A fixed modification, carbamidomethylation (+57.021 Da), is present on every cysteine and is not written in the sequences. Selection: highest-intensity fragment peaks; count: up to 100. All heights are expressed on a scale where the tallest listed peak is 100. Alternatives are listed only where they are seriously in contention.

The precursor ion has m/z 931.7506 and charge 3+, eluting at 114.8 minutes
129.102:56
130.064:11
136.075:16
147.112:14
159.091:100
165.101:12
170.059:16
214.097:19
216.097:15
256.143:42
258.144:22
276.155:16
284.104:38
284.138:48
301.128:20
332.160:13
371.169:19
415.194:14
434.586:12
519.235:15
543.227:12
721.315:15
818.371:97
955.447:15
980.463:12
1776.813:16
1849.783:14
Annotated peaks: 147.112 [y1 +K], 276.155 [y2 +E], 519.235 [y5 +GAD], 721.315 [y7 +MA], 818.371 [y8 +P], 1776.813 [y16], 301.128 [b2 +WN], 129.102 [y1-H2O], 258.144 [y2-H2O], 284.104 [b2-NH3], 216.097 [int(TN)], 256.143 [int(PW-CO)], 284.138 [int(PW)], 332.160 [int(PYA)], 371.169 [int(PWS)], 136.075 [immonium Y], 159.091 [immonium W]
Leading candidate: WNPWSTNMPYATFIEHPMAGADEK
Match confidence: highly likely
Could also be: n/a
Mods: none
Elemental formula: C127H177N31O37S2
Error: -2.3 ppm
Bonds covered: 7 of 23
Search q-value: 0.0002
Measured neutral mass: 2792.230 Da

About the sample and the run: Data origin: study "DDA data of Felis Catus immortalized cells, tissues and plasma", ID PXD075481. Sample from Felis catus. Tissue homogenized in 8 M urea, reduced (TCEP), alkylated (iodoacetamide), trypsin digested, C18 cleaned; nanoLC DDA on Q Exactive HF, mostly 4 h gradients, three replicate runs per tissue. Experimental condition: material: brain tissue; health: healthy. enzyme=trypsin. Instrument: Q Exactive HF, HCD.